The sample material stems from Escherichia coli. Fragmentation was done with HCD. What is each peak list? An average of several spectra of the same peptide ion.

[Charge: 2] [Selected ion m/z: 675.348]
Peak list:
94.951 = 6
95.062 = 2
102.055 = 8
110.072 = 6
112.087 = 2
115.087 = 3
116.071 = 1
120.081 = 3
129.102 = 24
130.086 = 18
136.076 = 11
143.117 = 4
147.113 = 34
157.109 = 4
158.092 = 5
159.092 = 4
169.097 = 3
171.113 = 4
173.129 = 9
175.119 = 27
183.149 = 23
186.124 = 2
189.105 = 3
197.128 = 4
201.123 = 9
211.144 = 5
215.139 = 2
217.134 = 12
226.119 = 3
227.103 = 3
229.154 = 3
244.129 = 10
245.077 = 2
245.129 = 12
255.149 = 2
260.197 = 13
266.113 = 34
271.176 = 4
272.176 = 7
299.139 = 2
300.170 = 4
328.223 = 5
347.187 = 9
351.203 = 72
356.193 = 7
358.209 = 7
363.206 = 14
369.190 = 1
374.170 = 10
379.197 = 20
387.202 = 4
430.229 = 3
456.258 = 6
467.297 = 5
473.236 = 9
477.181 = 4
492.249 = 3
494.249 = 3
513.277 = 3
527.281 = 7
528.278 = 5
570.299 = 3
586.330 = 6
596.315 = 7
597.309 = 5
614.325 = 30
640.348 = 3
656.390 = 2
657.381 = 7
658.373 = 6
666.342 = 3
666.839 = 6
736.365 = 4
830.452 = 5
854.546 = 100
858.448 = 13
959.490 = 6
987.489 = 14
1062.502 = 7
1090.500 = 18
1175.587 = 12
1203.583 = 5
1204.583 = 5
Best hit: RAVEGTPFECLK (confidence 99%)
Modifications: none | Share of listed intensity explained: 38% | Bond coverage: 8 of 11 | From protein: Large ribosomal subunit protein uL10 (rplJ, P0A7J3) | Residues: 62-73 | Protein's organism: Escherichia coli
Peak assignments:
147.113: y1+
614.325: b6+
129.102: y1-H2O+
1090.500: b10+
130.086: y1-NH3+
987.489: b9+
363.206: y3+
858.448: b8+
260.197: y2+
1175.587: y11-H2O+
374.170: internal PFE
347.187: b7-H2O++
102.055: immonium E
596.315: b6-H2O+
1062.502: a10+
356.193: b7++
959.490: a9+
666.839: precursor-NH3++
586.330: a6+
456.258: b4+
830.452: a8+
1204.583: b11+ 13C
1203.583: b11+
597.309: b6-H2O+ 13C
736.365: y6+
477.181: internal PFEC
494.249: b9++
120.081: immonium F
666.342: precursor-H2O++
492.249: y4+
513.277: b5+
112.087: immonium R-NH3